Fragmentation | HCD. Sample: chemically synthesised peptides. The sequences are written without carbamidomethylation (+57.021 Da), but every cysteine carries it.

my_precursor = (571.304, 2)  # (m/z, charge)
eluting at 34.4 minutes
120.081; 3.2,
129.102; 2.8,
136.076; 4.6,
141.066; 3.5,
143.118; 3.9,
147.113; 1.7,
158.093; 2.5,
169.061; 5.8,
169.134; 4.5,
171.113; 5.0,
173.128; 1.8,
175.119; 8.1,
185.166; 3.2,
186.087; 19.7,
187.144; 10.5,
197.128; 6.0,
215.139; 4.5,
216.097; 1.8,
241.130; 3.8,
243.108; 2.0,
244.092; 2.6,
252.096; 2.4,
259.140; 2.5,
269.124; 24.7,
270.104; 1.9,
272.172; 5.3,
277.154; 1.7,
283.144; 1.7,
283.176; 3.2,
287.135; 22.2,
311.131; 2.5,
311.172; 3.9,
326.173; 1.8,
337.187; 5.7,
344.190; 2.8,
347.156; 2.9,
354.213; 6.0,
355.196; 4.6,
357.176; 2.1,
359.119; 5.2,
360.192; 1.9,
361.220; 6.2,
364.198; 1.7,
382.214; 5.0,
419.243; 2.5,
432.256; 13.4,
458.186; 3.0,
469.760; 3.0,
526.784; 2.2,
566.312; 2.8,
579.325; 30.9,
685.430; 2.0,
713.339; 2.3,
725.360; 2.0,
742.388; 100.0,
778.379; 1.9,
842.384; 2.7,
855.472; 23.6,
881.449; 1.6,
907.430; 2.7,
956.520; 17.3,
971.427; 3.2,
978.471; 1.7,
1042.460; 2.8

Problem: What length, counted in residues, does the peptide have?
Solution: Its length is 10 residues.

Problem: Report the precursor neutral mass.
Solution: Mass (neutral) 1140.593 Da, computed as (m/z − 1.00728) × 2.

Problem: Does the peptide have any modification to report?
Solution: The answer is no.

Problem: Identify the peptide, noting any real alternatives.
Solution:
* ANTIYFASVR	0.99

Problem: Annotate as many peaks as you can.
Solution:
Imm-F: 120.081
Imm-Y: 136.076
a2: 158.093
b2-NH3: 169.061
y1: 175.119
b2: 186.087
internal TI-CO: 187.144
internal TI-H2O: 197.128
internal TI: 215.139
internal NT: 216.097
a3: 259.140
b3-H2O: 269.124
internal IY: 277.154
b3: 287.135
y3-NH3: 344.190
y3: 361.220
y4: 432.256
y8-H2O^2: 469.760
y9-H2O^2: 526.784
y5: 579.325
y6-NH3: 725.360
y6: 742.388
y7: 855.472
y8: 956.520

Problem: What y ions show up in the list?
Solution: y1, y3, y4, y5, y6, y7 and y8.

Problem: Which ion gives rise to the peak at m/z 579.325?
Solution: m/z 579.325 is assigned as y5, that is, the last 5 residues (FASVR), charge 1+.